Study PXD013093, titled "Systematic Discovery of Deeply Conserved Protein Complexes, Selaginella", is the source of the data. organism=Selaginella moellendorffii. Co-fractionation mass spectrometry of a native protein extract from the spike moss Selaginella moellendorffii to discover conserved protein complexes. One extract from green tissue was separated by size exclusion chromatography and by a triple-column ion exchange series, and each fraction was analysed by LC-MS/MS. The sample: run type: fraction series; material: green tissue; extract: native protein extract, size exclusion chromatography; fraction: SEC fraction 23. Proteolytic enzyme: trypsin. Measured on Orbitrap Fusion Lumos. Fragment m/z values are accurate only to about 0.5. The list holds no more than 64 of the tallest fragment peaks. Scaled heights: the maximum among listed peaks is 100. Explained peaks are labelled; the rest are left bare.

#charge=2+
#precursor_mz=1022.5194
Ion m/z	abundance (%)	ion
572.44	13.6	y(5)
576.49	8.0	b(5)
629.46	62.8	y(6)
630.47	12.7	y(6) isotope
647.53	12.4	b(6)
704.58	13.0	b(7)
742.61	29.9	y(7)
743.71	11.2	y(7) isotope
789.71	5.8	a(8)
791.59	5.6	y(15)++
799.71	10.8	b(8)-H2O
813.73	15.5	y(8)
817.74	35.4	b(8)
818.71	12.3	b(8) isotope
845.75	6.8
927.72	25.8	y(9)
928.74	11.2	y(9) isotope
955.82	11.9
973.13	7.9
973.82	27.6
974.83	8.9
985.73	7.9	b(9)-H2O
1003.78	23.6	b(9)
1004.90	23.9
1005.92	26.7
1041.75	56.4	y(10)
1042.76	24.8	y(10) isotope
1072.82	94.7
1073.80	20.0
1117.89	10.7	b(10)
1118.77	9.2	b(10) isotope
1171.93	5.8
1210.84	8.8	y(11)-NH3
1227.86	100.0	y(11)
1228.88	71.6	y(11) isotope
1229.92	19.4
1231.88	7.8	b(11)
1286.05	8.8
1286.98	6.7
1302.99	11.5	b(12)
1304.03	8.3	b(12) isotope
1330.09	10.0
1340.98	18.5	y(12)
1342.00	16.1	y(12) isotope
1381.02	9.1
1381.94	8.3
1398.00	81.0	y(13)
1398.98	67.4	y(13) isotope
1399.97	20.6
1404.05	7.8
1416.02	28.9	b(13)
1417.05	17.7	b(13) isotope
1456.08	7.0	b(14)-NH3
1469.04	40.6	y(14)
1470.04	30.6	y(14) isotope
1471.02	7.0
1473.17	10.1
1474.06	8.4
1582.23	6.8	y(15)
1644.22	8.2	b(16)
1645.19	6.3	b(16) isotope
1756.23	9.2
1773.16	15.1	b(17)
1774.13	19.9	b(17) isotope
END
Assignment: YLDALAGLWNNALGGNEPR
Assignment confidence: firm
Modified residues: none; Calculated monoisotopic mass: 2043.0174 Da; Error: +3.4 ppm; Backbone bonds with an ion: 13 of 18; Stretches of unproven order: Y1-A4, G15-N16, P18-R19